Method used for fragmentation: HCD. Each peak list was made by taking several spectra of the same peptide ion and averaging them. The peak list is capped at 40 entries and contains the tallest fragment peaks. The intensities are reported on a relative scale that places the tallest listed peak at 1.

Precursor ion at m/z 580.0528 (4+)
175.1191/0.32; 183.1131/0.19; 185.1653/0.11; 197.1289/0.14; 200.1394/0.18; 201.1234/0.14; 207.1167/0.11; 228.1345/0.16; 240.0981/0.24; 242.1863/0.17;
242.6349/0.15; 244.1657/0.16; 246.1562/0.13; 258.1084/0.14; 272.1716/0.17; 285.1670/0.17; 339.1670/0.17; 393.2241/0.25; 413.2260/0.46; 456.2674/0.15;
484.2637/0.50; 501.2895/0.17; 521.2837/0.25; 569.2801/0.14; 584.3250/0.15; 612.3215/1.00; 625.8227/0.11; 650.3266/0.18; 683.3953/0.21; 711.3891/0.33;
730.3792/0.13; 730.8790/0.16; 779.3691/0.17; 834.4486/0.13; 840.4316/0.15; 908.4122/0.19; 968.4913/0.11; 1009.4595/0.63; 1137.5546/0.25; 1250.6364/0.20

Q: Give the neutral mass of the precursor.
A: Result 2316.182 Da; calc: (m/z − 1.00728) × 4.

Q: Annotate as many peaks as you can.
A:
175.1191	y1
200.1394	int. QV-CO
207.1167	b3++
228.1345	int. QV
240.0981	int. EQ-H2O
242.1863	int. LK
242.6349	b4++
246.1562	y2
258.1084	int. EQ
285.1670	b2
393.2241	y3
413.2260	b3
456.2674	a4
484.2637	b4
521.2837	y4
569.2801	y9++
584.3250	a5
612.3215	b5
625.8227	y10++
650.3266	y5
683.3953	a6
711.3891	b6
730.3792	y12-H2O++
730.8790	y12-NH3++
779.3691	y6
840.4316	b7
908.4122	y7
968.4913	b8
1009.4595	y8
1137.5546	y9
1250.6364	y10

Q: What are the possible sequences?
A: RQQAQVEQVLKTEEEQFAR
Probability correct: 0.99

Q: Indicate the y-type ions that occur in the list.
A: y1, y2, y3, y4, y5, y6, y7, y8, y9 and y10.

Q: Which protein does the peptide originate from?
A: Alanine--tRNA ligase (alaS, P00957), residues 351 to 369.